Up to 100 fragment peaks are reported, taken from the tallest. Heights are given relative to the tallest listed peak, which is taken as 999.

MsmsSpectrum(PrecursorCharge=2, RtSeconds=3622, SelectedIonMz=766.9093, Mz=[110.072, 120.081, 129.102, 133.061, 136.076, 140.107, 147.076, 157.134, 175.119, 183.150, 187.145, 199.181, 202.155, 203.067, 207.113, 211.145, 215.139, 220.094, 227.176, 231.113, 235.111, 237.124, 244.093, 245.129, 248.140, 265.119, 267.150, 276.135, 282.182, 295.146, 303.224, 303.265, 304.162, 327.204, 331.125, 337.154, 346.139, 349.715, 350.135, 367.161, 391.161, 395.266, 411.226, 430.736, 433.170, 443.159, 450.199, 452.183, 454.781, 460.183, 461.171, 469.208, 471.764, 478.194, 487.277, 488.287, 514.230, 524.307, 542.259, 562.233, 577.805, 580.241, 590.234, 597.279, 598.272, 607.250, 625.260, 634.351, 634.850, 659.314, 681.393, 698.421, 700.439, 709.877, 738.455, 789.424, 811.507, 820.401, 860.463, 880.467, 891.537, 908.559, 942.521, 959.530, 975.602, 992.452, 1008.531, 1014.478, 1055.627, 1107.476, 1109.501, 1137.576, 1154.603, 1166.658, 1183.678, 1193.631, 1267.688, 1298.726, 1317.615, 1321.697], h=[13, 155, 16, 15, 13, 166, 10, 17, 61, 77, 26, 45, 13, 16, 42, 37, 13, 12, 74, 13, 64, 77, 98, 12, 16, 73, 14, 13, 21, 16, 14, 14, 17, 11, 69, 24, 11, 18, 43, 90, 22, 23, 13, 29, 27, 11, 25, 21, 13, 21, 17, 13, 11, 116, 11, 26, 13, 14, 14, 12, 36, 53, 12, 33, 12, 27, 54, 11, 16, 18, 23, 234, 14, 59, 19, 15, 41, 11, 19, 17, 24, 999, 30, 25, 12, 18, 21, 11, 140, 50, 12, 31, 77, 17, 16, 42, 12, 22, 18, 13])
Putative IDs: {"FSDQFPLPLK(prop)ER": "very likely"}
Theoretical neutral mass: 1531.8035 Da; Error: +0.4 ppm; Backbone bonds with an ion: 9 of 11; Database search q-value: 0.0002; Protein: Transportin-1 (TNPO1, Q92973); Protein's organism: Homo sapiens; Neutral mass: 1531.804 Da
Assigned peaks: 120.08 is F immonium, 175.12 is y1, 183.15 is internal PL-CO, 203.07 is internal SD, 207.11 is a2, 211.15 is internal PL, 235.11 is b2, 244.09 is internal DQ, 245.13 is internal FP, 248.14 is internal QF-CO, 276.14 is internal QF, 304.16 is y2, 331.13 is internal SDQ, 350.14 is b3, 391.16 is internal DQF, 395.27 is internal PLK(prop), 450.20 is a4, 454.78 is y7^2+, 460.18 is b4-H2O, 461.17 is b4-NH3, 478.19 is b4, 488.29 is y3, 524.31 is internal PLK(prop)E, 607.25 is b5-H2O, 625.26 is b5, 681.39 is y5-NH3, 698.42 is y5, 811.51 is y6, 891.54 is y7-NH3, 908.56 is y7, 1055.63 is y8, 1166.66 is y9-NH3, 1183.68 is y9, 1298.73 is y10

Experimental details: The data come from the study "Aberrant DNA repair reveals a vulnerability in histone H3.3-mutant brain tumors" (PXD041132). Organism of origin: Homo sapiens. Sample details: strain: U2OS; material: cells (histone gel bands from total extract). The proteins underwent trypsin digestion. The mass spectrometer used was Q Exactive HF, with HCD as the fragmentation method.